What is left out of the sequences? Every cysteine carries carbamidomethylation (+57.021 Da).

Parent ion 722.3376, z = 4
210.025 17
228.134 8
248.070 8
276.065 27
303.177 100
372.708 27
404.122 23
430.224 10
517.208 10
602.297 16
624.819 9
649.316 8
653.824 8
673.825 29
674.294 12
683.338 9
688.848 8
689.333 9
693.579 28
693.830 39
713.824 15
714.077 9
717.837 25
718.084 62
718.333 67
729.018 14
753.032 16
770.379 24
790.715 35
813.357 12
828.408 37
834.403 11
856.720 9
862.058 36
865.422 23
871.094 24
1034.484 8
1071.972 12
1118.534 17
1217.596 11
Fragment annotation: y2 +QR 303.177, y6^2 372.708, y7^2 +D 430.224, y10^2 +FLE 624.819, y11^2 +Q 688.848, y12^2 +Y 770.379, y13^2 +Q 834.403, y14^3 +H 602.297, y16^3 +KD 683.338, y17^3 +H 729.018, y19^3 +NA 790.715, y20^3 +L 828.408, y21^3 +Q 871.094, y22^4 +C 693.579, b2 +DC 276.065, b3 +Q 404.122, b4 +L 517.208, b11^2 674.294, b17^2 1071.972, b21^3 862.058, a2 248.070, p-H2O^4 717.837, p-NH3^4 718.084, LN internal 228.134, y22^4 M+1 693.830, p-NH3^4 M+1 718.333
Match: DCQLNAHKDHQYQFLEDAVRN[+0.9840]QR (confidence 95%)
Modified residues: deamidation on N21 | Formula: C121H184N40O41S | Explained intensity: 78% | Cleavages seen: 14 of 22 | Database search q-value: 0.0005 | Source protein: Transcription intermediary factor 1-beta (TRIM28, Q13263) | Taxon: Homo sapiens | Neutral mass: 2885.321 Da | Stretches of unproven order: N5-A6, K8-D9, F14-E16, A18-N21, Q22-R23

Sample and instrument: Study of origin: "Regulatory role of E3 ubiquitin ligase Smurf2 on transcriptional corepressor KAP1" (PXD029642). Sample species: Homo sapiens. Sample details: strain: HEK293T; material: cells; genotype: FLAG-KAP1 overexpression. Protease used: trypsin. Setup: Q Exactive, HCD.